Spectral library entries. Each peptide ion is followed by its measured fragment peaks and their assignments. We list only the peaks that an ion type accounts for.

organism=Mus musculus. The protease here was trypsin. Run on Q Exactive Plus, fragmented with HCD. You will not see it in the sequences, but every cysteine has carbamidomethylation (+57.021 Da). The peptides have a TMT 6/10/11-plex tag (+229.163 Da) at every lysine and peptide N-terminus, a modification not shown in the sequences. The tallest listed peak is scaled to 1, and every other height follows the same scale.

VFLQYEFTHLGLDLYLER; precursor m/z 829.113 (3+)
101.071,0.053 <imm(Q)>
102.055,0.059 <imm(E)>
110.071,1.000 <imm(H)>
120.081,0.385 <imm(F)>
136.075,0.398 <imm(Y)>
175.118,0.271 <y1>
211.118,0.048 <internal-TH-CO>
223.154,0.079 <internal-HL-CO>
230.169,0.315 <whole tag>
239.113,0.065 <internal-TH>
251.149,0.073 <internal-HL>
286.138,0.056 <internal-GLD>
293.112,0.070 <internal-YE>
301.243,0.070 <a1>
329.237,0.159 <b1>
476.306,0.194 <b2>
589.389,0.163 <b3>
693.390,0.222 <y5>
717.447,0.335 <b4>
808.416,0.051 <y6>
880.510,0.127 <b5>
978.522,0.333 <y8>
1009.551,0.201 <b6>
1091.605,0.189 <y9>
1156.619,0.080 <b7>
1228.664,0.068 <y10>
1257.669,0.065 <b8>
How sure: 99%

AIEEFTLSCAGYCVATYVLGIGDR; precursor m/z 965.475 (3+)
120.080,0.493 <imm(F)>
133.042,0.588 <imm(C(cam))>
136.075,1.000 <imm(Y)>
158.092,0.201 <y1-NH3>
175.118,0.996 <y1>
230.169,0.321 <whole tag>
232.074,0.179 <internal-CA>
232.110,0.323 <internal-CV-CO>
260.105,0.191 <internal-CV>
289.095,0.253 <internal-CAG>
301.206,0.229 <b1>
347.166,0.824 <y3>
414.287,0.303 <b2>
460.248,0.213 <y4>
517.269,0.641 <y5>
543.331,0.370 <b3>
630.354,0.452 <y6>
672.373,0.709 <b4>
729.419,0.254 <y7>
819.441,0.689 <b5>
892.483,0.348 <y8>
902.475,0.547 <b6-H2O>
920.484,0.562 <b6>
993.525,0.266 <y9>
1015.557,0.210 <b7-H2O>
1033.573,0.310 <b7>
1064.566,0.460 <y10>
1120.595,0.182 <b8>
1323.654,0.174 <y12>
1324.662,0.198 <y12 13C>
How sure: 99%